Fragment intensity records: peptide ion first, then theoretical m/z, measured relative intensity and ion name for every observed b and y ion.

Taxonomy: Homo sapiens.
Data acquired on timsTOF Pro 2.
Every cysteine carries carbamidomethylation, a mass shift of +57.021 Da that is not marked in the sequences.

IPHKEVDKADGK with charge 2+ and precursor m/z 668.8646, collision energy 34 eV
518.29/82 (y5)
605.34/82 (b5)
861.43/46 (y8)
989.53/82 (y9)
1133.59/100 (b10)

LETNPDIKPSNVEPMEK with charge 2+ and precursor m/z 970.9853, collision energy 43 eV
504.25/100 (y4)
670.30/88 (b6)
783.39/60 (b7)
1030.49/87 (y9)
1158.58/49 (y10)
1483.75/37 (y13)

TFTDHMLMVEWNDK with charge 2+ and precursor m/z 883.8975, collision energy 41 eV
376.18/52 (y3)
465.20/47 (b4)
562.26/100 (y4)
602.26/43 (b5)
691.30/60 (y5)
733.30/60 (b6)
790.37/35 (y6)
846.38/50 (b7)
921.41/47 (y7)
977.42/40 (b8)
1034.50/37 (y8)
1076.49/71 (b9)
1165.54/34 (y9)
1205.53/23 (b10)
1302.60/22 (y10)
1505.66/32 (b12)

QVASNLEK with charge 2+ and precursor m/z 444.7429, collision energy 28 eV
276.16/40 (y2)
386.20/35 (b4)
389.24/53 (y3)
500.25/47 (b5)
503.28/61 (y4)
661.35/99 (y6)
742.37/25 (b7)
760.42/100 (y7)

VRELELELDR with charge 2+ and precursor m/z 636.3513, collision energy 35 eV
403.23/62 (y3)
627.35/90 (b5)
645.36/90 (y5)
740.43/55 (b6)
774.40/60 (y6)
869.47/69 (b7)
887.48/99 (y7)
982.56/54 (b8)
1016.53/62 (y8)
1097.58/100 (b9)

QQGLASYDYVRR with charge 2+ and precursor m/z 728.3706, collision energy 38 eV
314.15/40 (b3)
593.35/100 (y4)
748.36/37 (b7)
871.44/23 (y6)
1199.62/57 (y10)
1281.62/22 (b11)

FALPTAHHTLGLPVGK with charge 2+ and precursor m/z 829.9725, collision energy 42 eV
204.13/40 (y2)
219.11/45 (b2)
400.26/100 (y4)
513.34/54 (y5)
530.30/71 (b5)
570.36/57 (y6)
601.33/64 (b6)
683.45/28 (y7)
738.39/67 (b7)
784.49/72 (y8)
875.45/36 (b8)
921.55/54 (y9)
976.50/33 (b9)
1058.61/58 (y10)
1089.58/49 (b10)
1146.61/62 (b11)
1230.70/58 (y12)
1259.69/42 (b12)
1327.75/49 (y13)

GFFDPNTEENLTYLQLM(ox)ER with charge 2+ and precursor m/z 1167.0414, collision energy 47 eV
451.20/71 (y3)
467.19/64 (b4)
564.25/76 (b5)
564.28/62 (y4)
678.29/46 (b6)
692.34/68 (y5)
779.34/81 (b7)
805.42/56 (y6)
908.38/100 (b8)
968.49/62 (y7)
1037.42/45 (b9)
1069.53/36 (y8)
1151.46/32 (b10)
1264.55/45 (b11)
1296.66/45 (y10)
1365.60/19 (b12)
1528.66/82 (b13)
1641.74/56 (b14)
1655.79/64 (y13)

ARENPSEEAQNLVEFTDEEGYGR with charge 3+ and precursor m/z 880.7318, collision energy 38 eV
452.23/37 (y4)
457.20/100 (b8²⁺)
471.23/28 (b4)
613.77/78 (b11²⁺)
655.32/48 (b6)
670.32/96 (b12²⁺)
719.85/54 (b13²⁺)
784.36/36 (b7)
825.34/12 (y7)
828.88/44 (y14²⁺)
857.91/61 (b15²⁺)
908.43/53 (b16²⁺)
913.40/33 (b8)
926.39/38 (y8)
984.44/33 (b9)
1073.45/35 (y9)
1202.50/45 (y10)
1301.56/22 (y11)
1339.62/25 (b12)

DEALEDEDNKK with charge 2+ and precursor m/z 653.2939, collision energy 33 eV
245.08/59 (b2)
316.11/66 (b3)
633.32/100 (y5)
748.35/42 (y6)
877.39/45 (y7)
917.34/73 (b8)
990.47/45 (y8)
1061.51/30 (y9)

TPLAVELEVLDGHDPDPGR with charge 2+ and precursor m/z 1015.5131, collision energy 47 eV
329.19/100 (y3)
383.23/38 (b4)
444.22/33 (y4)
541.27/25 (y5)
611.34/22 (b6)
656.30/37 (y6)
724.42/40 (b7)
850.38/32 (y8)
853.47/31 (b8)
952.53/27 (b9)
965.41/20 (y9)
1078.49/25 (y10)
1177.56/11 (y11)
1237.67/19 (b12)
1306.60/31 (y12)
1489.75/34 (b14)
1548.73/28 (y14)